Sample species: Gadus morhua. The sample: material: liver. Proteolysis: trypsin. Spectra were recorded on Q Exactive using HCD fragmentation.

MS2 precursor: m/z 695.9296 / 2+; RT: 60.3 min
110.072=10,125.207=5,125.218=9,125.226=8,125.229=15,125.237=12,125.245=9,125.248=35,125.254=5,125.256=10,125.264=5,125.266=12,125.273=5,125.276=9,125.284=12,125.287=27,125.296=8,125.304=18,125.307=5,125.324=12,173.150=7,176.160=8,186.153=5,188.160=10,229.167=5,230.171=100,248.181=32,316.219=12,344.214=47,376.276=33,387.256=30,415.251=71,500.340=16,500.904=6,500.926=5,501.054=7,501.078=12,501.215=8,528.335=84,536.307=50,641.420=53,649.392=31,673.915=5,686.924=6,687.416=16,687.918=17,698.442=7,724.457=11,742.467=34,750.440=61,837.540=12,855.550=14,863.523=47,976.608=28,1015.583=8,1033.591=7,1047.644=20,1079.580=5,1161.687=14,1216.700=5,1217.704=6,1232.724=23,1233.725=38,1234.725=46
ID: (tmt)-NALLTLC(cam)K(tmt)
Chance of being right: 0.99
Modifications: a TMT 6/10/11-plex tag on the N-terminus, carbamidomethylation on C7 and a TMT 6/10/11-plex tag on K8; Elemental formula: C56[13C]8H113N13[15N]2O16S; Explained intensity: 62%; Backbone bonds with an ion: 7 of 7; Protein match: Annexin (ANXA1, A0A8C4Z857); Protein positions: 170-177
Ion assignments: 230.17 (intact tag); 528.34 (b3); 415.25 (b2); 750.44 (y4); 641.42 (b4); 536.31 (y2); 344.21 (b1); 863.52 (y5); 742.47 (b5); 376.28 (y1); 649.39 (y3); 387.26 (a2); 976.61 (y6); 1047.64 (y7); 687.92 (prec-NH3^2 isotope); 687.42 (prec-NH3^2); 500.34 (a3); 855.55 (b6); 837.54 (b6-H2O); 316.22 (a1); 724.46 (b5-H2O); 1015.58 (b7); 686.92 (prec-H2O^2)